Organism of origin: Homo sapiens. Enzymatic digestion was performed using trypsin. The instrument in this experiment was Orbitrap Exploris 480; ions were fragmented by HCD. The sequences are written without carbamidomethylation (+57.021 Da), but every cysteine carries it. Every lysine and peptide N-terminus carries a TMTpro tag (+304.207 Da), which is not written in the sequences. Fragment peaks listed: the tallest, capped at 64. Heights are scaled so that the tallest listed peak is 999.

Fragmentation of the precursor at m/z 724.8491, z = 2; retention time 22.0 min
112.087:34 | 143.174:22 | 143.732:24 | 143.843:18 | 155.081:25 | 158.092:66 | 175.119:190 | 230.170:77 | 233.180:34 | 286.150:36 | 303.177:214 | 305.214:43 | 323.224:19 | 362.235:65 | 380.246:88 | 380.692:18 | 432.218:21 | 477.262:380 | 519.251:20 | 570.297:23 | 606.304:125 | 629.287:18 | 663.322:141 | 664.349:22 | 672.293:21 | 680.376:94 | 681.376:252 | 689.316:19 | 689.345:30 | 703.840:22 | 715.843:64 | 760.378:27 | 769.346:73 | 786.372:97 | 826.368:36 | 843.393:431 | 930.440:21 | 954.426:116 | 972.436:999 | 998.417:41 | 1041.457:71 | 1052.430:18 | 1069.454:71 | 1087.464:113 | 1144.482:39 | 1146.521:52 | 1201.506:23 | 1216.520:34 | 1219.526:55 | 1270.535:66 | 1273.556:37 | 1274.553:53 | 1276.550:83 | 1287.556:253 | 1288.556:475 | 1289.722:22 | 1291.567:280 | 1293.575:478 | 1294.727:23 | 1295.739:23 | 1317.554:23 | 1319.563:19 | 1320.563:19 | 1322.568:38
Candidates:
* GDEGPP(+15.99)GSEGAR, probability 0.75
Precursor neutral mass: 1447.684 Da
Fragment annotation: imm R-NH3 = 112.087, internal GP = 155.081, y1-NH3 = 158.092, y1 = 175.119, y3-NH3 = 286.150, y3 = 303.177, intact tag = 305.214, b1 = 362.235, y4 = 432.218, b2 = 477.262, y5 = 519.251, b3 = 606.304, b4 = 663.322, y7-NH3 = 672.293, y7 = 689.316, parent-H2O++ = 715.843, b5 = 760.378, y8-NH3 = 769.346, y8 = 786.372, y9-NH3 = 826.368, y9 = 843.393, b7 = 930.440, y10-H2O = 954.426, y10 = 972.436, y11-H2O = 1069.454, y11 = 1087.464, b9 = 1146.521